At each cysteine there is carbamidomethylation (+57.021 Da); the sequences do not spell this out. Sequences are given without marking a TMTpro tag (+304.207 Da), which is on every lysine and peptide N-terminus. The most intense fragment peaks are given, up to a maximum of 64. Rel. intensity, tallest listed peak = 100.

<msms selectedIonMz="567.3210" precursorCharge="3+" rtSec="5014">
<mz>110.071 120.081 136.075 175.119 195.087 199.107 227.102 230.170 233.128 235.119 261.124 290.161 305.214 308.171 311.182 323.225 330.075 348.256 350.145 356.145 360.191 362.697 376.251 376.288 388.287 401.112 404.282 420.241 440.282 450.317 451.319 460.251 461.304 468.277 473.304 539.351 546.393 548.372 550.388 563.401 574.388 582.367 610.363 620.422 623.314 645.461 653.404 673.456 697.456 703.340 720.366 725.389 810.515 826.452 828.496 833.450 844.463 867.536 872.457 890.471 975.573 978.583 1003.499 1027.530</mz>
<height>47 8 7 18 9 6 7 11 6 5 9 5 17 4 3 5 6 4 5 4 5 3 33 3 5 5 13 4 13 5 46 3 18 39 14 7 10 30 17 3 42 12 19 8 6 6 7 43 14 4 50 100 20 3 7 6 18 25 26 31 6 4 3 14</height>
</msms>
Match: APHDFMFVK
Assignment confidence: confident, 99%
Mods: only the fixed ones
Elemental formula: C68[13C]14H124N14[15N]4O18S
Share of listed intensity explained: 42%
Taxon: Mus musculus
Precursor neutral mass: 1698.941 Da
Peak assignments:
y1	451.319
y2	550.388
y3	697.456
y4	828.496
y5	975.573
b1	376.251
b2	473.304
b3	610.363
b4	725.389
b5	872.457
b6	1003.499
a1	348.256
a3	582.367
a5	844.463
int(PHD)	350.145
immonium H	110.071
immonium F	120.081
intact tag	305.214
Probable co-eluting peptide: VGLVHGLPYVADR (3+, m/z 567.33): y1 175.119, y4 460.251, b2 461.304, b3 574.388, y5 623.314, b4 673.456, y6 720.366, b5 810.515, y7 833.450, b6 867.536, y8 890.471, y9 1027.530

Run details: Origin (species): Mus musculus. Sample details: material: chondrocytes; extract: total protein (unenriched); fraction: 01. Protease: trypsin. MS/MS acquired on Orbitrap Fusion Lumos.